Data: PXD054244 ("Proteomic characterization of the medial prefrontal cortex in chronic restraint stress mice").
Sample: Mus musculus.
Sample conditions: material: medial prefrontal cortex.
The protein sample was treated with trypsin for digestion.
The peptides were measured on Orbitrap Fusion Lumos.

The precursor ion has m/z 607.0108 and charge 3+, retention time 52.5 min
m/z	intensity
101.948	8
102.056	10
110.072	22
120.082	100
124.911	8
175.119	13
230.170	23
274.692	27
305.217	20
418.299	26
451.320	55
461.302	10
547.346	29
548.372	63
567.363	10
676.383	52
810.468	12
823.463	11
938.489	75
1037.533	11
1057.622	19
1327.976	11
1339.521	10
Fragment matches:
  451.320 y1
  548.372 y2
  274.692 y2(2+)
  418.299 b1
  547.346 b2
  676.383 b3
  823.463 b4
  938.489 b5
  1037.533 b6
  102.056 immonium E
  120.082 immonium F
  305.217 intact tag
Best hit: [TMTpro]-LEEFDVFSPK[TMTpro], 99%
Modified residues: a TMTpro tag on the N-terminus and a TMTpro tag on K10
Molecular formula: C73[13C]14H133N13[15N]4O24
Calculated mass: 1818.0060 Da
Mass error: +2.5 ppm
Explained intensity: 77%
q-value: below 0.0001
Protein: Rho GTPase-activating protein 7 (Dlc1, E9PXD2)
Organism: Mus musculus
Precursor neutral mass: 1818.011 Da
Residues whose order the peaks leave open: F7-S8